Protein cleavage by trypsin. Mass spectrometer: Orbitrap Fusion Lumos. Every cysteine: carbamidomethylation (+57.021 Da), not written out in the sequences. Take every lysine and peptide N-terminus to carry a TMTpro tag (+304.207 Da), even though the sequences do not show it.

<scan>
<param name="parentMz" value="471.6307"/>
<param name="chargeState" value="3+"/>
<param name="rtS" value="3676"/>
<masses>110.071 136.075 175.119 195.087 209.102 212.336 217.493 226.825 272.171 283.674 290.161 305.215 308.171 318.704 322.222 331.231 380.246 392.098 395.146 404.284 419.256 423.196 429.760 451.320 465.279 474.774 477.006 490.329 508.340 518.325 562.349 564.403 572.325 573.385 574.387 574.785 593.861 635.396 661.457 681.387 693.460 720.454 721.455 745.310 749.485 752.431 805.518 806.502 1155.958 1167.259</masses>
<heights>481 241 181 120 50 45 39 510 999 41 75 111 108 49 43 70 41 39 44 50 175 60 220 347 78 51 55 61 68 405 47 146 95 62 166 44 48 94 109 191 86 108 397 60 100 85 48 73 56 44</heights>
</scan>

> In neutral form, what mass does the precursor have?
The m/z less the proton mass (1.00728), all multiplied by 3, is 1411.870 Da.

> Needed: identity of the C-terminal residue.
K, lysine.

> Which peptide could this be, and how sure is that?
{"NVYAPLK": 0.99}

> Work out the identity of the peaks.
451.320 = y1 | 564.403 = y2 | 661.457 = y3 | 331.231 = y3^2 | 419.256 = b1 | 518.325 = b2 | 681.387 = b3 | 752.431 = b4 | 490.329 = a2 | 136.075 = imm. Y | 305.215 = cleaved tag

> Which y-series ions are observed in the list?
y1, y2 and y3.

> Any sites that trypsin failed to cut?
No.